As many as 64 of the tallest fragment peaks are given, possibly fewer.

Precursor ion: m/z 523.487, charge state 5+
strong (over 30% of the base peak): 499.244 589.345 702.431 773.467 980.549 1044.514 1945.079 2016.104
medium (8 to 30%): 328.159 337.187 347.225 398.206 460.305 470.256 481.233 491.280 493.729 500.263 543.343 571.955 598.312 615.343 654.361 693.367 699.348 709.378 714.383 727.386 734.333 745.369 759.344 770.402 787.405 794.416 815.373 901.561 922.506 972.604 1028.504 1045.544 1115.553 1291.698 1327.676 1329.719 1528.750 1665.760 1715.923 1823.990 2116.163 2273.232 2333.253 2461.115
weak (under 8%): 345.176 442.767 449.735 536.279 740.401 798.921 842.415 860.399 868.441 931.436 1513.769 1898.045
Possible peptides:
1) KDPGTVATKKEEEDLAKAIELSLK, near certain
Modified residues: none
Chemical formula: C114H197N29O40
Backbone bonds with an ion: 15 of 23
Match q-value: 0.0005
Protein: RCG55706 (Stam, A0A0G2K9W6)
Protein positions: 162-185
Protein's organism: Rattus norvegicus
Fragment annotation: y3 347.23, y8-NH3^2 442.77, y4 460.31, b5-H2O 481.23, b5 499.24, y10^2 543.34, y5 589.35, b6 598.31, y16^3 615.34, y6 702.43, b8 770.40, y7 773.47, y14^2 794.42, y8 901.56, y16^2 922.51, y9 972.60, b14 1528.75, y15 1715.92, y17 1945.08, y18 2016.10, y21 2273.23

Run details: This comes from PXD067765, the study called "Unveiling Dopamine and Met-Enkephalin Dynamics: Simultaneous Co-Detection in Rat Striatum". The origin of the sample is Rattus norvegicus. Recorded for this sample: material: striatal slice releasate; extract: C18 microbead capture. The peptides were analyzed without enzymatic digestion. For these measurements the instrument was timsTOF Pro 2.